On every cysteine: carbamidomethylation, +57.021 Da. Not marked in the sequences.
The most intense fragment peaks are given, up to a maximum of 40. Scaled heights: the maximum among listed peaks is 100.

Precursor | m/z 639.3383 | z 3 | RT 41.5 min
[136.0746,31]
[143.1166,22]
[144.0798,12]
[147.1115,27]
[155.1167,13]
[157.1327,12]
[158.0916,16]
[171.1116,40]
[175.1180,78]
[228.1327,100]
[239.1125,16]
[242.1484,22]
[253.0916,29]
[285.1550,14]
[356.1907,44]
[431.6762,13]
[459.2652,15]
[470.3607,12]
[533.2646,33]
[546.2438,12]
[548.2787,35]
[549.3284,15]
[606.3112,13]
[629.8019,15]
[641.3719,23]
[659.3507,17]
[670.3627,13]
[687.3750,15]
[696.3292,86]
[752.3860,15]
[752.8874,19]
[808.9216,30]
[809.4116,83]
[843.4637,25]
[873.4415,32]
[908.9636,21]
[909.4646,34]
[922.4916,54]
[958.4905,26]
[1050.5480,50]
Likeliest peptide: VAELADRYATGVGHVTTR
Confidence: very likely, 90%
Modifications: none
Calculated monoisotopic mass: 1914.9912 Da
Precursor mass error: +1.0 ppm
Explained intensity: 41%
Bonds covered: 7 of 17
From protein: Putative Sulfite reductase, contains SirA-like domain (NITMOv2_0334, A0A0K2G838)
Location: 82-99
Species: Nitrospira moscoviensis
Identified fragments: 136.0746 = imm(Y), 143.1166 = a2, 158.0916 = y1-17, 171.1116 = b2, 175.1180 = y1, 606.3112 = y17^3, 659.3507 = y12^2, 670.3627 = y6, 752.3860 = y14^2, 752.8874 = y14^2 isotope, 808.9216 = y15^2, 809.4116 = y8-17, 873.4415 = y16^2, 908.9636 = y17^2, 909.4646 = y17^2 isotope, 958.4905 = precursor^2

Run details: Organism: Nitrospira moscoviensis. Proteolysis was carried out with trypsin. These spectra were measured on Q Exactive.